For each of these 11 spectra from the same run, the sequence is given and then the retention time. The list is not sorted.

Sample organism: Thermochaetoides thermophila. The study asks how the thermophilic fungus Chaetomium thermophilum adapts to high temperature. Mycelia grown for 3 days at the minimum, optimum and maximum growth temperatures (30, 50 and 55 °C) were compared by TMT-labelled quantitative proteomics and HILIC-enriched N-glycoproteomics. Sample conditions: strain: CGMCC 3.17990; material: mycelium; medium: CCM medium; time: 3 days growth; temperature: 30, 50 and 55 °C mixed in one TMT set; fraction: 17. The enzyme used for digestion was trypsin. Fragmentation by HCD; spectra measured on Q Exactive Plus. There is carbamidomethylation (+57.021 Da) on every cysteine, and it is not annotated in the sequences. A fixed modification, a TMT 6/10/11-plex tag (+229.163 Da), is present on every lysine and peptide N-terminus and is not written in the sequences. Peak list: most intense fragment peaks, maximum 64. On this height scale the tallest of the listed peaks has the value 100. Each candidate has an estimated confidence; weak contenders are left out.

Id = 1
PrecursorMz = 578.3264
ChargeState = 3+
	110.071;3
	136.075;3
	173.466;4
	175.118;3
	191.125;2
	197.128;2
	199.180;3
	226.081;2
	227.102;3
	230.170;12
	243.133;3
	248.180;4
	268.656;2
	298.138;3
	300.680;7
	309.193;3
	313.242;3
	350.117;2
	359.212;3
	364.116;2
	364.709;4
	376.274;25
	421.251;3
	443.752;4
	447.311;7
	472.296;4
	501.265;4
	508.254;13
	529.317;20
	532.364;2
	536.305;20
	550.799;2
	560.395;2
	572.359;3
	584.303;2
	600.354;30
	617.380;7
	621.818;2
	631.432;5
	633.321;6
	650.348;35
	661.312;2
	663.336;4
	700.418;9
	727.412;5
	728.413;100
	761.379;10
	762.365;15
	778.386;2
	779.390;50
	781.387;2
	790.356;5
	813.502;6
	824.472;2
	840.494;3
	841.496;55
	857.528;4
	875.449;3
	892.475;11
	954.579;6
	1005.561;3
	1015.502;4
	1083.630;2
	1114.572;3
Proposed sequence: ELGAQLIENCK
How sure: almost certain
Other possibilities: -
What each peak is: y1 = 376.27; y2 = 536.31; y2++ = 268.66; y3 = 650.35; y4 = 779.39; y5 = 892.48; y6 = 1005.56; b1 = 359.21; b2 = 472.30; b3 = 529.32; b4 = 600.35; b5 = 728.41; b6 = 841.50; b7 = 954.58; b8 = 1083.63; y3-NH3 = 633.32; y4-H2O = 761.38; y4-NH3 = 762.37; y5-NH3 = 875.45; b6-NH3 = 824.47; a4 = 572.36; a5 = 700.42; a6 = 813.50; int. IE = 243.13; intact tag = 230.17
Recorded at 23.1 min

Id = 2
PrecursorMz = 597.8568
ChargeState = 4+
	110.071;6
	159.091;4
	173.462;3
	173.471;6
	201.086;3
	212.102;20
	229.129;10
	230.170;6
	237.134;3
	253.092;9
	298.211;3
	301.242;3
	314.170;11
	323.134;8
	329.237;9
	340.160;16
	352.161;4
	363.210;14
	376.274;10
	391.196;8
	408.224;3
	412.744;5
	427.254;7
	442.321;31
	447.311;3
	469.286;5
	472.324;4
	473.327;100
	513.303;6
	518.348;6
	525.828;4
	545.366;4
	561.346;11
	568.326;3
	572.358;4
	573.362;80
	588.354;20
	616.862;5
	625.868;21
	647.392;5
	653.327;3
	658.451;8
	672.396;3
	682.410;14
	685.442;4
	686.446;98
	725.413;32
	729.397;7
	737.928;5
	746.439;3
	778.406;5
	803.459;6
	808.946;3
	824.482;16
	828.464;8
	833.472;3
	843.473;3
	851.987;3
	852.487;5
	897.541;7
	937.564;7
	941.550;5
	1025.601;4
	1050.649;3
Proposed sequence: VIMLPNQLEALLVHDPK
How sure: almost certain
Other possibilities: -
What each peak is: y1 = 376.27; y2 = 473.33; y3 = 588.35; y4 = 725.41; y4++ = 363.21; y5 = 824.48; y5++ = 412.74; y6 = 937.56; y6++ = 469.29; y7 = 1050.65; y7++ = 525.83; y8++ = 561.35; y9++ = 625.87; y10++ = 682.41; y11++ = 746.44; y12++ = 803.46; y13++ = 851.99; y13+++ = 568.33; b1 = 329.24; b2 = 442.32; b3 = 573.36; b4 = 686.45; b6 = 897.54; b7 = 1025.60; y9-H2O++ = 616.86; y11-NH3++ = 737.93; y13-NH3++ = 843.47; a1 = 301.24; a3 = 545.37; a4 = 658.45; int. EA = 201.09; int. PN = 212.10; int. VH = 237.13; int. HD = 253.09; int. ALL = 298.21; int. LEA = 314.17; int. PNQ = 340.16; int. VHD = 352.16; int. LEAL = 427.25; int. PNQLEA = 653.33; imm(H) = 110.07; intact tag = 230.17; y13++ M+1 = 852.49
Recorded at 34.1 min

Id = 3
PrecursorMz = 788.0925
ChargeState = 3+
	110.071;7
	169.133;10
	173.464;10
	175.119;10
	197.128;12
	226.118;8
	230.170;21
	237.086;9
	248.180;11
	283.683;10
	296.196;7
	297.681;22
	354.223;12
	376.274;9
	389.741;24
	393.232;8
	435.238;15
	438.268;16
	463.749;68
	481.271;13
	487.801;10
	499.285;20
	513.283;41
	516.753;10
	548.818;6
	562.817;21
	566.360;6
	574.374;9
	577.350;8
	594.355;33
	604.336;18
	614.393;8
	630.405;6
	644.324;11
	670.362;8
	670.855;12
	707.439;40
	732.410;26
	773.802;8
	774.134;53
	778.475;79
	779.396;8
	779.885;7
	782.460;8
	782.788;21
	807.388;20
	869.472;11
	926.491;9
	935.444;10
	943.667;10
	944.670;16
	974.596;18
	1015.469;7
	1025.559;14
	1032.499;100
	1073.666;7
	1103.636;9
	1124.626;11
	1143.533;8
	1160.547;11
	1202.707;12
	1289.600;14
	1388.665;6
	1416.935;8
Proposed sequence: HNLIAPVVEQPQYNAFHR
How sure: almost certain
Other possibilities: -
What each peak is: y1 = 175.12; y5 = 644.32; y6 = 807.39; y7 = 935.44; y8 = 1032.50; y8++ = 516.75; y9 = 1160.55; y10 = 1289.60; y11 = 1388.67; b2 = 481.27; b3 = 594.36; b3++ = 297.68; b4 = 707.44; b4++ = 354.22; b5 = 778.48; b5++ = 389.74; b6++ = 438.27; b7 = 974.60; b7++ = 487.80; b8 = 1073.67; b9 = 1202.71; y8-NH3 = 1015.47; y9-NH3 = 1143.53; a3 = 566.36; int. PV-CO = 169.13; int. PV = 197.13; int. QP = 226.12; int. PVV = 296.20; imm(H) = 110.07; intact tag = 230.17
Recorded at 19.3 min

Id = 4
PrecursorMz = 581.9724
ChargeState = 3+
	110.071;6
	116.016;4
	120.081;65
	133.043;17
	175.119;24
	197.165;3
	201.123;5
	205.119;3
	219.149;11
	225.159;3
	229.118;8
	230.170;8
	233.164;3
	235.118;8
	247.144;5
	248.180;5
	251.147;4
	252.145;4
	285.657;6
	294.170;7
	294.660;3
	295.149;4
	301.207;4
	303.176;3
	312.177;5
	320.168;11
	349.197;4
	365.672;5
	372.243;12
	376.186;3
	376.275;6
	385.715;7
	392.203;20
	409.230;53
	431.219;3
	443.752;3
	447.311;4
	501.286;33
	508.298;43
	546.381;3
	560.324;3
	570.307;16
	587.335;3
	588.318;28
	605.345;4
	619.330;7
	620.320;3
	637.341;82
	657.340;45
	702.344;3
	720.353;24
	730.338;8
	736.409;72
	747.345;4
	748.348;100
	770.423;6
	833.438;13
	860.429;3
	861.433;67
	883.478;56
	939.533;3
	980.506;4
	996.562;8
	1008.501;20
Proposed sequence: AAESCLFVEVPHR
How sure: almost certain
Other possibilities: -
What each peak is: y1 = 175.12; y2 = 312.18; y3 = 409.23; y3++ = 205.12; y4 = 508.30; y5 = 637.34; y6 = 736.41; y7 = 883.48; y8 = 996.56; b1 = 301.21; b2 = 372.24; b3 = 501.29; b4 = 588.32; b5 = 748.35; b6 = 861.43; b7 = 1008.50; y2-NH3 = 295.15; y3-NH3 = 392.20; y5-H2O = 619.33; y5-NH3 = 620.32; b4-H2O = 570.31; b5-H2O = 730.34; a4 = 560.32; a5 = 720.35; a6 = 833.44; a7 = 980.51; int. VE-CO = 201.12; int. FV-CO = 219.15; int. VE = 229.12; int. PH = 235.12; int. FV = 247.14; int. FVE = 376.19; imm(H) = 110.07; imm(F) = 120.08; imm(C(cam)) = 133.04; intact tag = 230.17
Recorded at 20.8 min

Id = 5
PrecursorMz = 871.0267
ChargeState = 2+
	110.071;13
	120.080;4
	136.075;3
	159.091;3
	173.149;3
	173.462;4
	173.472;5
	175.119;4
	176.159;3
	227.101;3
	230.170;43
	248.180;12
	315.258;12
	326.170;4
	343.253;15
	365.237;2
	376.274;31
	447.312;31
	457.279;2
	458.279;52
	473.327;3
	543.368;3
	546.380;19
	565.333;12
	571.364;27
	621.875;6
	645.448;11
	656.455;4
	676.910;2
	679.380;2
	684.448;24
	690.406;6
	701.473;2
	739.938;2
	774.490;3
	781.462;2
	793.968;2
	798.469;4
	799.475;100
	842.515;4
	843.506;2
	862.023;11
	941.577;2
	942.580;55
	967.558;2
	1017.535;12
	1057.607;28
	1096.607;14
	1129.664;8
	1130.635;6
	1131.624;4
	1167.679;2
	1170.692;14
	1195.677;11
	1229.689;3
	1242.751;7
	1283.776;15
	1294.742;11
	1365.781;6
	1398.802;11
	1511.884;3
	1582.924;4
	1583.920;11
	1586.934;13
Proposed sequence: IDLLDAPEVVAK
How sure: highly likely
Other possibilities: IDLLDPAEVVAK (less likely)
What each peak is, assuming the first: y1 = 376.27; y2 = 447.31; y3 = 546.38; y4 = 645.45; y5 = 774.49; y7 = 942.58; y8 = 1057.61; y9 = 1170.69; y10 = 1283.78; y11 = 1398.80; b1 = 343.25; b2 = 458.28; b3 = 571.36; b4 = 684.45; b5 = 799.48; b7 = 967.56; b8 = 1096.61; b9 = 1195.68; b10 = 1294.74; b11 = 1365.78; b5-H2O = 781.46; a1 = 315.26; a3 = 543.37; a4 = 656.46; a9 = 1167.68; precursor-H2O++ = 862.02; int. PE = 227.10; int. PEV = 326.17; intact tag = 230.17
Recorded at 31.4 min

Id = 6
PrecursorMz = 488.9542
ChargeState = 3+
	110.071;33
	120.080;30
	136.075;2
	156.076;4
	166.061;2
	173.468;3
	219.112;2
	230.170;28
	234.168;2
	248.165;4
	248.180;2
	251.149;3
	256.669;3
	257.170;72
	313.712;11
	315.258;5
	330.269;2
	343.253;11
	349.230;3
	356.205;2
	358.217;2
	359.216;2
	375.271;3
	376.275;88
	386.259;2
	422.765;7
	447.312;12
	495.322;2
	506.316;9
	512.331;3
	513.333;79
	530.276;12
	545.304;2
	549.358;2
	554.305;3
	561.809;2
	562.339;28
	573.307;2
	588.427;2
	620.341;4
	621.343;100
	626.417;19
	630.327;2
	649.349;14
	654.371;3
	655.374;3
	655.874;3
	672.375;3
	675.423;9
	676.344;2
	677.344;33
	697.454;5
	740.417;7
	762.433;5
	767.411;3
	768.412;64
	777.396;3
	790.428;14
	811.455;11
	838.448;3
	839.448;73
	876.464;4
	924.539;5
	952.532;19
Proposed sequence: IYDFALHK
How sure: highly likely
Other possibilities: -
What each peak is: y1 = 376.28; y2 = 513.33; y2++ = 257.17; y3 = 626.42; y3++ = 313.71; y4 = 697.45; y4++ = 349.23; y5++ = 422.77; y7++ = 561.81; b1 = 343.25; b2 = 506.32; b3 = 621.34; b4 = 768.41; b5 = 839.45; b6 = 952.53; b7++ = 545.30; y2-H2O = 495.32; a1 = 315.26; a4 = 740.42; a5 = 811.46; a6 = 924.54; int. FA = 219.11; int. LH = 251.15; imm(H) = 110.07; imm(F) = 120.08; imm(Y) = 136.08; intact tag = 230.17
Recorded at 24.5 min

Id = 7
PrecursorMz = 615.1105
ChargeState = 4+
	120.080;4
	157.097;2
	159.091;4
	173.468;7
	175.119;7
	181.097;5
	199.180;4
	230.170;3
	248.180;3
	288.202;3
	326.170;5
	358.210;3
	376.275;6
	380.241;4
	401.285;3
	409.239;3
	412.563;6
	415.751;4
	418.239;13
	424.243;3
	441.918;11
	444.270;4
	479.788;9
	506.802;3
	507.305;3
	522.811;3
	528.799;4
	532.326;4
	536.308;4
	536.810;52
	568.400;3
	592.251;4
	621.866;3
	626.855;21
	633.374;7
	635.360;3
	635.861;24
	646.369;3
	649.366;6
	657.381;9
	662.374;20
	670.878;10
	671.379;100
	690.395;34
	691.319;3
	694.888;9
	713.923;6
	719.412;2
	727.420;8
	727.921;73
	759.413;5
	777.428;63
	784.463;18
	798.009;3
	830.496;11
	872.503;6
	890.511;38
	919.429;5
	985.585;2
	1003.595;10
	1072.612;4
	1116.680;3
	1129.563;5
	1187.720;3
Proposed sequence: GKDQANPTALLLSGTMLLR
How sure: almost certain
Other possibilities: -
What each peak is: y1 = 175.12; y2 = 288.20; y3 = 401.29; y4 = 532.33; y5 = 633.37; y6 = 690.40; y7 = 777.43; y8 = 890.51; y9 = 1003.60; y10 = 1116.68; y11 = 1187.72; b3++ = 380.24; b4++ = 444.27; b5++ = 479.79; b6 = 1072.61; b6++ = 536.81; b8++ = 635.86; b9++ = 671.38; b10++ = 727.92; b11++ = 784.46; y7-H2O = 759.41; y8-H2O = 872.50; y9-H2O = 985.59; b8-H2O++ = 626.86; b9-H2O++ = 662.37; b10-NH3++ = 719.41; intact tag = 230.17
Recorded at 32.9 min

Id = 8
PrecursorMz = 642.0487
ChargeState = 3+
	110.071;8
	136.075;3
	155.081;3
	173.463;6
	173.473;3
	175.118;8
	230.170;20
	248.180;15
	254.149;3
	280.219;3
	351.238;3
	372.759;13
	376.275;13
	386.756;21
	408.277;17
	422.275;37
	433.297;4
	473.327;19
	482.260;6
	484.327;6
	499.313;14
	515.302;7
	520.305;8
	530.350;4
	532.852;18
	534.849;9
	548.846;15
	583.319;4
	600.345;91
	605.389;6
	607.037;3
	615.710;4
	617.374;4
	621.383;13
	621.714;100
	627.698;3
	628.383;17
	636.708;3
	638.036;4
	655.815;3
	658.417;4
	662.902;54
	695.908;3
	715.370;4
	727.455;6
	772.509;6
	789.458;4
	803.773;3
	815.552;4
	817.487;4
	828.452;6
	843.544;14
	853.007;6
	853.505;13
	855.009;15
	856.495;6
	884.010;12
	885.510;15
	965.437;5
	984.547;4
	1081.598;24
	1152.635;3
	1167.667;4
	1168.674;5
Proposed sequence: KNAAPGVIDPSQIR
How sure: almost certain
Other possibilities: -
What each peak is: y1 = 175.12; y5 = 600.35; y6 = 715.37; y7 = 828.45; y9 = 984.55; y10 = 1081.60; y11 = 1152.64; b2++ = 351.24; b3 = 772.51; b3++ = 386.76; b4 = 843.54; b4++ = 422.28; b6++ = 499.31; b7++ = 548.85; b8++ = 605.39; b9++ = 662.90; y5-NH3 = 583.32; a4 = 815.55; int. PG = 155.08; int. PGV = 254.15; int. PGVID = 482.26; intact tag = 230.17
Recorded at 16.5 min

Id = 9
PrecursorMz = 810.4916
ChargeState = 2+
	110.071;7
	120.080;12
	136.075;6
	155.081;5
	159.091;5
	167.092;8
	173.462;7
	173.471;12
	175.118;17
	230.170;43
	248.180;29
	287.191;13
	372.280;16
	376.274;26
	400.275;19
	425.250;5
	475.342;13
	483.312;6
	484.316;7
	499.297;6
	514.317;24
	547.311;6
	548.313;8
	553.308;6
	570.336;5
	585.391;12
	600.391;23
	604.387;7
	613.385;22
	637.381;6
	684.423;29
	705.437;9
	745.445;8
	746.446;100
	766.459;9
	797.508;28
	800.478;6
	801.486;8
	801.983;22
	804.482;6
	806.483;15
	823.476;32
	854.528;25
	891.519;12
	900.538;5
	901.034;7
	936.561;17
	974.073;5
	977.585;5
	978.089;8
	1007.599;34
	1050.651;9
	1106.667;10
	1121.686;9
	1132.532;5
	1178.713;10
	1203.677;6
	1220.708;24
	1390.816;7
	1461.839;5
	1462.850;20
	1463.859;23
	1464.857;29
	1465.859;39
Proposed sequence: GINVALGPVAGPLGR
How sure: almost certain
Other possibilities: -
What each peak is: y1 = 175.12; y5 = 499.30; y6 = 570.34; y8 = 766.46; y9 = 823.48; y10 = 936.56; y11 = 1007.60; y12 = 1106.67; y13 = 1220.71; b1 = 287.19; b2 = 400.28; b3 = 514.32; b4 = 613.39; b5 = 684.42; b6 = 797.51; b7 = 854.53; b9 = 1050.65; b10 = 1121.69; b11 = 1178.71; y4-NH3 = 425.25; y6-NH3 = 553.31; y13-NH3 = 1203.68; a2 = 372.28; a4 = 585.39; precursor-H2O++ = 801.49; precursor-NH3++ = 801.98; int. GP = 155.08; intact tag = 230.17
Recorded at 27.1 min

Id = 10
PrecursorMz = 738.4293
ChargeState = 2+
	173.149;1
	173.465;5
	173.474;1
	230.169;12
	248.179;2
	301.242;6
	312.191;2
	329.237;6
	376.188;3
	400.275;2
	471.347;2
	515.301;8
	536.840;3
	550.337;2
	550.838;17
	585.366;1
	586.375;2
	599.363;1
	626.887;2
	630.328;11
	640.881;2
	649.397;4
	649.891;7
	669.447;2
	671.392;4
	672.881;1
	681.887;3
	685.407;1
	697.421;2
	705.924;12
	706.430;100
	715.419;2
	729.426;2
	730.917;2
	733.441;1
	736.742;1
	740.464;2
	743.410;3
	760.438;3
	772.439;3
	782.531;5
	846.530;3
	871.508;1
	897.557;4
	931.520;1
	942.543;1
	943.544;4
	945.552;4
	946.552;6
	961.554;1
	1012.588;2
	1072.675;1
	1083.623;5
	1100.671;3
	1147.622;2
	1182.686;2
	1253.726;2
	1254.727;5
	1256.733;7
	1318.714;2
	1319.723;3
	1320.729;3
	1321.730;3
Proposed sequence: VADDLKPM[+15.9949]L
How sure: almost certain
Other possibilities: -
What each peak is: y3 = 376.19; y4 = 733.44; y5 = 846.53; y6 = 961.55; y8 = 1147.62; b1 = 329.24; b2 = 400.28; b3 = 515.30; b4 = 630.33; b5 = 743.41; b6 = 1100.67; b6++ = 550.84; b7++ = 599.36; b8++ = 672.88; y3-CH4SO = 312.19; y4-CH4SO = 669.45; y5-CH4SO = 782.53; y6-CH4SO = 897.56; y6-H2O = 943.54; y7-CH4SO = 1012.59; y8-CH4SO = 1083.62; a1 = 301.24; a5 = 715.42; a6 = 1072.68; precursor-CH4SO++ = 706.43; precursor-H2O++ = 729.43; int. DLK = 586.38; intact tag = 230.17
Recorded at 23.4 min

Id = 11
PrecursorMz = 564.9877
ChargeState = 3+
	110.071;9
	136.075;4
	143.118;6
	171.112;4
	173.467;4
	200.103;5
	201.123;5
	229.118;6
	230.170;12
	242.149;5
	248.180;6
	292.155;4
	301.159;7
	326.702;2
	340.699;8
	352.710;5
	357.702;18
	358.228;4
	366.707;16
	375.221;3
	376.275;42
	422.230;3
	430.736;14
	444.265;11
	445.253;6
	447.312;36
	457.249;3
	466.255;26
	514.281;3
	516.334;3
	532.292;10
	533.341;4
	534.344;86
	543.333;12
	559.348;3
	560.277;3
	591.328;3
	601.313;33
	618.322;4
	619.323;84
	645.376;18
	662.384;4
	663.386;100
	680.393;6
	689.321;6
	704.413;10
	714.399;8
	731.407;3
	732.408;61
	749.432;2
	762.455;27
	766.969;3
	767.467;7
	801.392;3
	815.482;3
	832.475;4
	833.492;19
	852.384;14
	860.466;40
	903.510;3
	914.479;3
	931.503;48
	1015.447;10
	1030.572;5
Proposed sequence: QSSSIQAVESAK
How sure: almost certain
Other possibilities: -
What each peak is: y1 = 376.28; y2 = 447.31; y3 = 534.34; y4 = 663.39; y5 = 762.46; y6 = 833.49; b1 = 358.23; b3 = 532.29; b4 = 619.32; b5 = 732.41; b6 = 860.47; b7 = 931.50; b8 = 1030.57; y3-H2O = 516.33; y4-H2O = 645.38; y6-H2O = 815.48; b3-H2O = 514.28; b4-H2O = 601.31; b5-H2O = 714.40; b7-NH3 = 914.48; a4 = 591.33; a5 = 704.41; a6 = 832.48; a7 = 903.51; int. AV-CO = 143.12; int. AV = 171.11; int. QA = 200.10; int. SI = 201.12; int. VE = 229.12; int. IQ = 242.15; intact tag = 230.17
Recorded at 16.2 min